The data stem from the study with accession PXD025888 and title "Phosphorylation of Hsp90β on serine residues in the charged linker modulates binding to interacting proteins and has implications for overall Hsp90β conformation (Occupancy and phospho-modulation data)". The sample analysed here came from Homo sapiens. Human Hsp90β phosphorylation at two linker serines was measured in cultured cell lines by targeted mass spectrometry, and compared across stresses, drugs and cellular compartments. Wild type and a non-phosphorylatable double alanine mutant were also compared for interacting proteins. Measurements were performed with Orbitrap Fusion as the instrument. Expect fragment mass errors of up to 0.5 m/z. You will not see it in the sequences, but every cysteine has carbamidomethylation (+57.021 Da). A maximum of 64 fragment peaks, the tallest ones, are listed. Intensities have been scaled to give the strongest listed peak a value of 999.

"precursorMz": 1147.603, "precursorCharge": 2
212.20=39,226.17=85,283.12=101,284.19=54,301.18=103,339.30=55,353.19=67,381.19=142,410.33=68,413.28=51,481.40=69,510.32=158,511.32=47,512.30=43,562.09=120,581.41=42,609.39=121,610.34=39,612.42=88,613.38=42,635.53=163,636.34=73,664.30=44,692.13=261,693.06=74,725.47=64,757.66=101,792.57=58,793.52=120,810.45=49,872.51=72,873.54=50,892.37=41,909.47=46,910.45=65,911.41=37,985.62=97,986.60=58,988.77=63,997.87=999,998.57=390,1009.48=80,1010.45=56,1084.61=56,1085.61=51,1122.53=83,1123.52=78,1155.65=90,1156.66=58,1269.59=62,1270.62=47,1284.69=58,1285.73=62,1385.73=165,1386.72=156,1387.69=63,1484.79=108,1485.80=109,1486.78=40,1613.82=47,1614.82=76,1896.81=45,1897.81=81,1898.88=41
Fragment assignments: y2 +AK(+8) 226.17 | y3 +I 339.30 | y4 +A 410.33 | y5 +A 481.40 | y6 +M 612.42 | y7 +I 725.47 | y8 +F 872.51 | y9 +L 985.62 | y10 +V 1084.61 | y11 +A 1155.65 | y12 +E 1284.69 | y13 +T 1385.73 | y14 +V 1484.79 | y15 +E 1613.82 | y18(2+) +PPW 997.87 | b3 +EGN 301.18 | b7 810.45 | b8 +V 909.47 | b3-H2O 283.12 | b4-NH3 381.19 | b6-NH3 664.30 | b7-NH3 793.52 | b8-NH3 892.37 | b10-NH3 1122.53 | y6 M+1 613.38 | y8 M+1 873.54 | y9 M+1 986.60 | y11 M+1 1156.66 | y13 M+1 1386.72 | y14 M+1 1485.80
Putative peptide: EGNPPWEVTEAVLFIMAAIAK(+8) 0.99
Modified residues: a heavy SILAC label on K21 | Theoretical neutral mass: 2293.1908 Da | Intensity explained: 54% | Neutral mass: 2293.191 Da | Order not fixed by the main ion series: E1-N3, P4-W6, A20-K21